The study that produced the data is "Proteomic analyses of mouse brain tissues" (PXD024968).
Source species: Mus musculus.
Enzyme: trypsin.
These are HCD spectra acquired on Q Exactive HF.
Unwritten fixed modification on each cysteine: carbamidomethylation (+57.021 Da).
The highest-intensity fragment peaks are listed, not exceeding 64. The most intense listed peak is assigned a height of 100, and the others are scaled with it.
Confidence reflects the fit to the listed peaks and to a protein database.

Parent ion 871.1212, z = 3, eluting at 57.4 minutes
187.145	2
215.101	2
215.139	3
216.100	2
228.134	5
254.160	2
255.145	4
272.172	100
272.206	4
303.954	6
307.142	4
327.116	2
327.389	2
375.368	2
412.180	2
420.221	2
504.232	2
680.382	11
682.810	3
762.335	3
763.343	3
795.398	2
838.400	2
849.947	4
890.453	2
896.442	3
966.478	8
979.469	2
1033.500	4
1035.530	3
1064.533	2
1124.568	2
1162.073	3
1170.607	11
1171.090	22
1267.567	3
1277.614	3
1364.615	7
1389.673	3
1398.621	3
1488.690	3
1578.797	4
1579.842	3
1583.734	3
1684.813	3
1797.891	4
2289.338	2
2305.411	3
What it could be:
1. VDQSILTGESVSVIKHTDPVPDPR plus a sodium ion in place of a proton (+21.982 Da), site not determined	40%
Observed mass: 2610.342 Da
Assigned peaks:
272.172  y2
680.382  y6
795.398  y7
896.442  y8
1033.500  y9
1797.891  y16
215.101  b2
1578.797  b15
966.478  b18++
1064.533  b20++
1170.607  b22++
254.160  y2-H2O
255.145  y2-NH3
890.453  y16-H2O++
412.180  b4-H2O
849.947  b16-NH3++
1162.073  b22-NH3++
187.145  int LT-CO
215.139  int LT